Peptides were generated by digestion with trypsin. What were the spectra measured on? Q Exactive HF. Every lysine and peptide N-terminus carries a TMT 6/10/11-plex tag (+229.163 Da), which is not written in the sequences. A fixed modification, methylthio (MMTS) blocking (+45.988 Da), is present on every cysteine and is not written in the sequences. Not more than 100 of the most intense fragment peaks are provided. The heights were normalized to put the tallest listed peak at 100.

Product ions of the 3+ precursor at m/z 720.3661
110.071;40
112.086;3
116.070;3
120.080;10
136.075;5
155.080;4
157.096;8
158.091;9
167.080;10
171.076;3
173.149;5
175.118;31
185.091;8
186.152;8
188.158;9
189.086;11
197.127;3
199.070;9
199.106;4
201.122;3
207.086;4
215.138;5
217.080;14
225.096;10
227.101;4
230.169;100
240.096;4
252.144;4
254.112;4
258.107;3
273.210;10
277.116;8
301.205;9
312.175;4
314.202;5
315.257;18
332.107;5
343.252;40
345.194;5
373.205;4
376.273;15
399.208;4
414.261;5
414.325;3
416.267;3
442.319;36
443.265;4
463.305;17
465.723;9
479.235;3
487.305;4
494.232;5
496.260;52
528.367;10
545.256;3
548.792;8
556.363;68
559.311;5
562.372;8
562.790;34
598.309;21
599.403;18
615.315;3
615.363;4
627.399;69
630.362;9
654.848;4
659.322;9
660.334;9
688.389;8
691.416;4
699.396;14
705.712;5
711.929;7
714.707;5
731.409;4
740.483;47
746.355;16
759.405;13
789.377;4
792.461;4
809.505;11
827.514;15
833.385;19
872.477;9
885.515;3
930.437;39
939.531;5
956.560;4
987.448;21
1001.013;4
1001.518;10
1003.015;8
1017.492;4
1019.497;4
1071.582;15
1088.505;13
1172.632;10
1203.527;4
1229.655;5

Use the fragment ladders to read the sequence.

At charge 3+, a precursor m/z of 720.3661 gives a neutral mass of 2158.076 Da.

With water plus a proton (19.018) as the starting point, the y ladder from the C-terminus reads:
y1 175.118: +156.100 = R
y2 312.175: +137.057 = H
y3 399.208: +87.033 = S
y4 496.260: +97.052 = P
y5 659.322: +163.062 = Y
y6 746.355: +87.033 = S
y7 833.385: +87.030 = S
y8 930.437: +97.052 = P
y10 1088.505: +158.068 = a gap, perhaps A + S, or G + T
y11 1203.527: +115.022 = D
Subtract the last y ion from the whole peptide (MH+): 955.56 = an open gap

Start at 1.007 (a proton) and follow the b series from the N-terminus:
b1 343.252: +342.245 = L/I with the terminal +229.16
b2 442.319: +99.067 = V
b3 556.363: +114.044 = N
b4 627.399: +71.036 = A
b5 740.483: +113.084 = L/I
b6 827.514: +87.031 = S
b7 956.560: +129.046 = E
b8 1071.582: +115.022 = D
b9 1172.632: +101.050 = T
b10 1229.655: +57.023 = G

Calculated mass 2158.086 Da; matched peptide LVNALSEDTGPSSYPSHR. Caveat: nothing in these steps tells L from I.

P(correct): 99%
Assigned peaks: y1 +R at 175.12, y2 +H at 312.18, y3 +S at 399.21, y4 +P at 496.26, y5 +Y at 659.32, y6 +S at 746.36, y7 +S at 833.39, y8 +P at 930.44, y8^2+ at 465.72, y9^2+ +G at 494.23, y10 +T at 1088.51, y11 +D at 1203.53, b1 +L at 343.25, b2 +V at 442.32, b3 +N at 556.36, b4 +A at 627.40, b5 +L at 740.48, b6 +S at 827.51, b7 +E at 956.56, b8 +D at 1071.58, b9 +T at 1172.63, b10 +G at 1229.66, y1-NH3 at 158.09, y4-NH3 at 479.24, b6-H2O at 809.51, b7-NH3 at 939.53, a1 at 315.26, a2 at 414.33, a3 at 528.37, a4 at 599.40, int. GP at 155.08, int. PS-CO at 157.10, int. PS-H2O at 167.08, int. PS at 185.09, int. SE-CO at 189.09, int. SE-H2O at 199.07, int. LS at 201.12, int. SH-H2O at 207.09, int. SE at 217.08, int. SH at 225.10, int. SED at 332.11, immonium H at 110.07, immonium R-NH3 at 112.09, immonium Y at 136.08, tag ion at 230.17